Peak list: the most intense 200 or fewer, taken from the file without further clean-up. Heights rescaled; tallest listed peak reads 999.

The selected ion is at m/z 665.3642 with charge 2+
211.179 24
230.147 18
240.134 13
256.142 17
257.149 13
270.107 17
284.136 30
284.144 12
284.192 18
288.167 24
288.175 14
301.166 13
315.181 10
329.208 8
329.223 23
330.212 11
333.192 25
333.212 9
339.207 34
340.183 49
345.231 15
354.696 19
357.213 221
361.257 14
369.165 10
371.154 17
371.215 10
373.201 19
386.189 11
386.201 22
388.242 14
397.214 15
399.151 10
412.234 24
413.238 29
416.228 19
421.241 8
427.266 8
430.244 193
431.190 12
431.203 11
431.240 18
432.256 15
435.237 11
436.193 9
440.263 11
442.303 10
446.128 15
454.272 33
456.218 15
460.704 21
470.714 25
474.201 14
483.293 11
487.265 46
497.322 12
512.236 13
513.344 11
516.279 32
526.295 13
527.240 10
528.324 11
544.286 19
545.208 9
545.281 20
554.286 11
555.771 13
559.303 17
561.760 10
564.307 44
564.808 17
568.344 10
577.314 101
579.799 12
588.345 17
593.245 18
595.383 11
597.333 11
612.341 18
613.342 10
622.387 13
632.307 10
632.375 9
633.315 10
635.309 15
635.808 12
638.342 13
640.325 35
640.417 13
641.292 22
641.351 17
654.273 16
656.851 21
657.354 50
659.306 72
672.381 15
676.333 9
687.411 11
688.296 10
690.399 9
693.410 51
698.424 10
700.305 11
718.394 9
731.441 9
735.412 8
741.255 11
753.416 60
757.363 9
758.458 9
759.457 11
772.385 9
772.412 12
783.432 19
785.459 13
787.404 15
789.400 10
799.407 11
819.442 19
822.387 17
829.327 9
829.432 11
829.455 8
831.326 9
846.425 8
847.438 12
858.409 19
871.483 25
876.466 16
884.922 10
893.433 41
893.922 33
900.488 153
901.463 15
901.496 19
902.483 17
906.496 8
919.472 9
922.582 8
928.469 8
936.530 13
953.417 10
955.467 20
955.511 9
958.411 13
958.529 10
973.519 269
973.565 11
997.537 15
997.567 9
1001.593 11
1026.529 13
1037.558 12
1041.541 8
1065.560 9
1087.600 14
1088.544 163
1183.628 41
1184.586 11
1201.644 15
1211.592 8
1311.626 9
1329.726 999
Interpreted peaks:
mz,ion
1329.726,p+
973.519,y8+
357.213,b3+
430.244,y3+
1088.544,y9+
900.488,b8+
577.314,y4+
753.416,b7+
340.183,b3-NH3+
487.265,y8++
1183.628,b10+
640.325,b6+
339.207,b3-H2O+
454.272,b4+
333.192,y2+
412.234,y3-H2O+
329.223,a3+
656.851,p-NH3++
819.442,y6+
901.496,b8+ isotope
612.341,a6+
270.107,internal DPG
559.303,y4-H2O+
876.466,y7+
1201.644,y10+
997.537,b9+
1184.586,y10-NH3+
315.181,y2-H2O+
613.342,a6+ isotope
399.151,internal DPGE
955.511,y8-H2O+
690.399,y5+
735.412,b7-H2O+
Peptide call: KIDPGELFPWK
Confidence: almost certain
PTMs: none
Share of listed intensity explained: 58%
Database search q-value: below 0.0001
Protein match: N-acetylmuramoyl-L-alanine amidase (CCNA_02650, A0A0H3CAA9)
Residues: 141-151
Taxon: Caulobacter vibrioides

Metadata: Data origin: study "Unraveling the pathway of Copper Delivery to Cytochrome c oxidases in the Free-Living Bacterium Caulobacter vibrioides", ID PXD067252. The sample analysed here came from Caulobacter vibrioides NA1000. Recorded for this sample: strain: NA1000; material: whole cells. Proteolytic enzyme: trypsin. Acquisition instrument: timsTOF Pro.